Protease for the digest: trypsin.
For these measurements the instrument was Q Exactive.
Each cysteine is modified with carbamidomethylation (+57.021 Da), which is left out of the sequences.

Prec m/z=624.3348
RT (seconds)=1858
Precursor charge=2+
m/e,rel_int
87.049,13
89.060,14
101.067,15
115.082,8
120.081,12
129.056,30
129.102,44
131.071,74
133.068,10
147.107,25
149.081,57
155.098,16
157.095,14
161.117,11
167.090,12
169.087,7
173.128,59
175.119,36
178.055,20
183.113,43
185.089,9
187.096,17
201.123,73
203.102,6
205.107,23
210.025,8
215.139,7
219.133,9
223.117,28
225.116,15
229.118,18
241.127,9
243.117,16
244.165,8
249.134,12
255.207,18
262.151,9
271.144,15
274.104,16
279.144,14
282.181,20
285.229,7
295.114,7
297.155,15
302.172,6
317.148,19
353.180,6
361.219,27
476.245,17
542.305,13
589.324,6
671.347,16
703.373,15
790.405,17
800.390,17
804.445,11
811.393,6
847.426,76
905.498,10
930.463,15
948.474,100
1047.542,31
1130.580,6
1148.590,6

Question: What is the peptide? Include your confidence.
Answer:
* VTVTGSNIDVSR, very high, 99%

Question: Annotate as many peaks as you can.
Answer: {"173.128": "a_2", "175.119": "y_1", "183.113": "b_2-H2O", "201.123": "b_2", "229.118": "int ID", "262.151": "y_2", "282.181": "b_3-H2O", "302.172": "int TVT", "361.219": "y_3", "476.245": "y_4", "703.373": "y_6", "790.405": "y_7", "847.426": "y_8", "930.463": "y_9-H2O", "948.474": "y_9", "1047.542": "y_10", "1130.580": "y_11-H2O", "1148.590": "y_11"}